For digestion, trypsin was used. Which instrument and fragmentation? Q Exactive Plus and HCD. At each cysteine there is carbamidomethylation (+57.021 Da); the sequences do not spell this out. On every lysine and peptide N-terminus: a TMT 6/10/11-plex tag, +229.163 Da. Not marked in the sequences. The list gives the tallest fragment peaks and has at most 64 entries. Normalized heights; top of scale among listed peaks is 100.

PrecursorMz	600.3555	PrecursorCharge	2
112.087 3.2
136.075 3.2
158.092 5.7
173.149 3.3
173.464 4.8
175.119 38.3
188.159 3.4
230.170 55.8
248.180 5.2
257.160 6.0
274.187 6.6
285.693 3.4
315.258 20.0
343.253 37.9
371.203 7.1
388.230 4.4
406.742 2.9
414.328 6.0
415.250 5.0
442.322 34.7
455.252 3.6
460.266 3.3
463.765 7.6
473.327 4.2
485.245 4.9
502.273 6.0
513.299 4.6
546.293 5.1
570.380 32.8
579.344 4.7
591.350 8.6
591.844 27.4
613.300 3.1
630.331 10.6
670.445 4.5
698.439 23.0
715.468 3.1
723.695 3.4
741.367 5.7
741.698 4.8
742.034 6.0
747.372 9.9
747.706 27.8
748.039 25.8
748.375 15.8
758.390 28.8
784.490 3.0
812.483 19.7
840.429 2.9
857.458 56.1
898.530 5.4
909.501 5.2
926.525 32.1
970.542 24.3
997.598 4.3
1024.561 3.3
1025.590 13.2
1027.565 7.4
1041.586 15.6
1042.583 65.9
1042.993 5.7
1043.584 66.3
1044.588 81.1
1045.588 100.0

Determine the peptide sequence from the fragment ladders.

Precursor record: m/z 600.3555 | charge 2+ | neutral mass 1198.696 Da.

y ions: C-terminus first, starting mass water plus a proton (19.018):
y1 175.119: +156.101 = R
y2 274.187: +99.068 = V
y3 388.230: +114.043 = N
y4 502.273: +114.043 = N
y5 630.331: +128.058 = Q
y6 758.390: +128.059 = Q
y7 857.458: +99.068 = V
What is left from the last y ion to MH+: 342.25 = L/I with the terminal +229.16

For the b series, read from the N-terminus and start from a proton (1.007):
b1 343.253: +342.246 = L/I with the terminal +229.16
b2 442.322: +99.069 = V
b3 570.380: +128.058 = Q
b4 698.439: +128.059 = Q
b5 812.483: +114.044 = N
b6 926.525: +114.042 = N
b7 1025.590: +99.065 = V
Whole peptide (MH+, less water) minus the last b ion: 156.10 = R

Result: LVQQNNVR, 1198.699 Da (calculated). Caveat: nothing in these steps tells L from I.

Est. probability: 0.99
Peak identities: 112.087 [imm R-NH3] | 158.092 [y1-NH3] | 175.119 [y1] | 230.170 [whole tag] | 257.160 [y2-NH3] | 274.187 [y2] | 315.258 [a1] | 343.253 [b1] | 371.203 [y3-NH3] | 388.230 [y3] | 414.328 [a2] | 442.322 [b2] | 485.245 [y4-NH3] | 502.273 [y4] | 570.380 [b3] | 591.350 [precursor-H2O 2+] | 591.844 [precursor-NH3 2+] | 613.300 [y5-NH3] | 630.331 [y5] | 670.445 [a4] | 698.439 [b4] | 741.367 [y6-NH3] | 758.390 [y6] | 784.490 [a5] | 812.483 [b5] | 840.429 [y7-NH3] | 857.458 [y7] | 898.530 [a6] | 909.501 [b6-NH3] | 926.525 [b6] | 997.598 [a7] | 1025.590 [b7]